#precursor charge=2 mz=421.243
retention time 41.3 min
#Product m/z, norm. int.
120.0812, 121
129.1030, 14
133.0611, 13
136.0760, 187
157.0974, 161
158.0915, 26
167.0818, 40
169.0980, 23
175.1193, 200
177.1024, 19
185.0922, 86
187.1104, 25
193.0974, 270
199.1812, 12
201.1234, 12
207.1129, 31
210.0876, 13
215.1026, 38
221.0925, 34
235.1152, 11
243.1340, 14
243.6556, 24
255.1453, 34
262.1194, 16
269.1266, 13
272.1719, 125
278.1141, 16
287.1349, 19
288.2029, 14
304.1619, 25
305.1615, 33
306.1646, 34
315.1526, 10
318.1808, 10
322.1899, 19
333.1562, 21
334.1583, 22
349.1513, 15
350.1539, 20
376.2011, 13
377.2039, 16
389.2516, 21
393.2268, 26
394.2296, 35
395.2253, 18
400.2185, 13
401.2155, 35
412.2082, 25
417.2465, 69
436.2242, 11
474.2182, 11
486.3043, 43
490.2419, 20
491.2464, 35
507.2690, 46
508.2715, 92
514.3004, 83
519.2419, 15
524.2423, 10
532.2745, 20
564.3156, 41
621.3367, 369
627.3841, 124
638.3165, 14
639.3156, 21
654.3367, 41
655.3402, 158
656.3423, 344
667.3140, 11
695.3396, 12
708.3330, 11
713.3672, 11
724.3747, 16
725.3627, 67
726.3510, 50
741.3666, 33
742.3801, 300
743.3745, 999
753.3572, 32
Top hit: VDLLEPR (0.90)
PTMs: none | Elemental formula: C37H64N10O12 | Monoisotopic mass: 840.4705 Da | Protein: AAA+ ATPase domain-containing protein (Moth_0638, Q2RKS3) | Protein positions: 365-371 | Organism: Moorella thermoacetica | Measured neutral mass: 840.471 Da | Residues the ladder does not order: V1-D2
What each peak is:
158.0915 → y1-NH3+
175.1193 → y1+
187.1104 → a2+
215.1026 → b2+
255.1453 → y2-NH3+
272.1719 → y2+
401.2155 → y3+
514.3004 → y4+
627.3841 → y5+
Likely interfering peptide: GYGFIER (2+, m/z 421.21): b2+ 221.0925, b3+ 278.1141, y2+ 304.1619, y3+ 417.2465, y4+ 564.3156, y5+ 621.3367, b6+ 667.3140

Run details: The sample was obtained from Moorella thermoacetica ATCC 39073. Recorded for this sample: strain: ATCC 39073. Peptides were generated by digestion with trypsin. Note that the data were acquired on Orbitrap Fusion Lumos with HCD fragmentation.